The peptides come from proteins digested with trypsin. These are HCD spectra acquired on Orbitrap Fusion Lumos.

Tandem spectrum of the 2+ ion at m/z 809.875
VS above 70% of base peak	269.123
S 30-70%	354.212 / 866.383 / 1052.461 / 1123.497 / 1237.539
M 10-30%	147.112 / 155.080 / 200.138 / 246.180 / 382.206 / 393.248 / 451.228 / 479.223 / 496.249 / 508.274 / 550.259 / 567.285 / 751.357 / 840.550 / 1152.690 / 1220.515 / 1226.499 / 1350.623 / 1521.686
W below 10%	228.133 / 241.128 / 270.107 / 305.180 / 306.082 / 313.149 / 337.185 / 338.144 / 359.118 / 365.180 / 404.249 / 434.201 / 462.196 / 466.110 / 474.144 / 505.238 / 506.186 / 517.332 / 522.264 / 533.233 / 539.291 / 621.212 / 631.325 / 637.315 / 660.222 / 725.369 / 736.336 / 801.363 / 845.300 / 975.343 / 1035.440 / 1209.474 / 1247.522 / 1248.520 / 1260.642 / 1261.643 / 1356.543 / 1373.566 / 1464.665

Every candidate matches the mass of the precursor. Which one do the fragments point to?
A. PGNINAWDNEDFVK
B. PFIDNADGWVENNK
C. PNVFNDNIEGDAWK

A

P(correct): 99%
Identified fragments: [(147.112, "y1"), (155.080, "b2"), (200.138, "internal-NI-CO"), (228.133, "internal-NI"), (241.128, "a3"), (246.180, "y2"), (269.123, "b3"), (354.212, "a4"), (359.118, "internal-DNE"), (365.180, "b4-NH3"), (382.206, "b4"), (393.248, "y3"), (474.144, "internal-DNED"), (479.223, "b5-NH3"), (496.249, "b5"), (506.186, "internal-NEDF"), (508.274, "y4"), (539.291, "a6"), (550.259, "b6-NH3"), (567.285, "b6"), (637.315, "y5"), (736.336, "b7-NH3"), (751.357, "y6"), (801.363, "precursor-NH3++"), (866.383, "y7"), (1035.440, "y8-NH3"), (1052.461, "y8"), (1123.497, "y9"), (1209.474, "b11-NH3"), (1220.515, "y10-NH3"), (1226.499, "b11"), (1237.539, "y10"), (1350.623, "y11"), (1356.543, "b12-NH3"), (1373.566, "b12"), (1464.665, "y12"), (1521.686, "y13")]